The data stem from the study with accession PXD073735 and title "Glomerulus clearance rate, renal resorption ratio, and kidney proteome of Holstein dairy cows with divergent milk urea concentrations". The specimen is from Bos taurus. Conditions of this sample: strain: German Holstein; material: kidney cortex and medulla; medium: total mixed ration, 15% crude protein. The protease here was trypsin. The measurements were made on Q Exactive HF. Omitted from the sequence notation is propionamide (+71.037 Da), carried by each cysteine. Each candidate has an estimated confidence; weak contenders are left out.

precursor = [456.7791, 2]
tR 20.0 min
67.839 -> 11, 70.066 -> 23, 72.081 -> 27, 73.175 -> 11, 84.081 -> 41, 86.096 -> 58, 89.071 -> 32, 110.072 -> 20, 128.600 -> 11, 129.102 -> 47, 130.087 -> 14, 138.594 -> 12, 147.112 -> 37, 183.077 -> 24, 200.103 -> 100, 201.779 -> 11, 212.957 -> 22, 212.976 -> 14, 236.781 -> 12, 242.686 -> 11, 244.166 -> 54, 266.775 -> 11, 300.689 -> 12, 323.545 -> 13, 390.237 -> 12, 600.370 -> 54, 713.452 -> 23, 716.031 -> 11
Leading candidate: AQLPLKDK, probability 0.95
Formula: C41H73N11O12 | Calculated mass: 911.5440 Da | Error: -0.4 ppm | Intensity explained: 61% | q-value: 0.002 | Protein: Dephospho-CoA kinase domain-containing protein (DCAKD, Q3ZBS0) | Residues: 161-168 | Observed mass: 911.544 Da | Order taken from the database: A1-Q2, P4-L5, K6-D7
Fragment annotation: 200.10 (b2), 86.10 (Imm-L/I), 600.37 (y5), 129.10 (y1-18), 84.08 (Imm-K-17), 147.11 (y1), 183.08 (b2-17), 70.07 (Imm-P), 713.45 (y6), 130.09 (y1-17), 390.24 (y3), 300.69 (y5^2+)